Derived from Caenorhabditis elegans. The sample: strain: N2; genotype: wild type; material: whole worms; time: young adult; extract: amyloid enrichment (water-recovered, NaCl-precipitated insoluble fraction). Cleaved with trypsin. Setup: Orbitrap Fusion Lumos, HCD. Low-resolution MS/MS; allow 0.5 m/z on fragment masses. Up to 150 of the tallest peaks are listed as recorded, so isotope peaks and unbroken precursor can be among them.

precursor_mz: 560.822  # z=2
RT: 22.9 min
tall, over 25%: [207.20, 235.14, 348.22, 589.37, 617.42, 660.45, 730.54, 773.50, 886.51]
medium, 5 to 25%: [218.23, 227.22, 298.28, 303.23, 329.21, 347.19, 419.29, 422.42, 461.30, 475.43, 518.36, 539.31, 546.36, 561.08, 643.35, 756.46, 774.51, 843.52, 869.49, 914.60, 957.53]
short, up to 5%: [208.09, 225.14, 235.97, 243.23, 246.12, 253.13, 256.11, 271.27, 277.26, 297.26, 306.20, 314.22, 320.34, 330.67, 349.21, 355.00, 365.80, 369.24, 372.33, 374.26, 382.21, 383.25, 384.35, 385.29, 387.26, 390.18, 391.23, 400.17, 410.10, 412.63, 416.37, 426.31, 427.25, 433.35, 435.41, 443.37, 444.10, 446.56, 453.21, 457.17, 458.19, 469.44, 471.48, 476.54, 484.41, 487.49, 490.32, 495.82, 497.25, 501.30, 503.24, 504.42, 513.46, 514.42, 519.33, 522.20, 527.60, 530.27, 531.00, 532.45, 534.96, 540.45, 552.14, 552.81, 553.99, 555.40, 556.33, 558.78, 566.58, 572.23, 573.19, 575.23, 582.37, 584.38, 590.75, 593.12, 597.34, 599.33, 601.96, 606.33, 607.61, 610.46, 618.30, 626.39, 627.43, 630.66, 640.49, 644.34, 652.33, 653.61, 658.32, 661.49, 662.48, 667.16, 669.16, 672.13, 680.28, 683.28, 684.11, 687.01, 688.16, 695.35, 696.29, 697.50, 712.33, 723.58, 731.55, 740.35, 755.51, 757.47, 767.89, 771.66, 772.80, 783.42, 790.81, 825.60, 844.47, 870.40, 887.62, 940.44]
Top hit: no confident match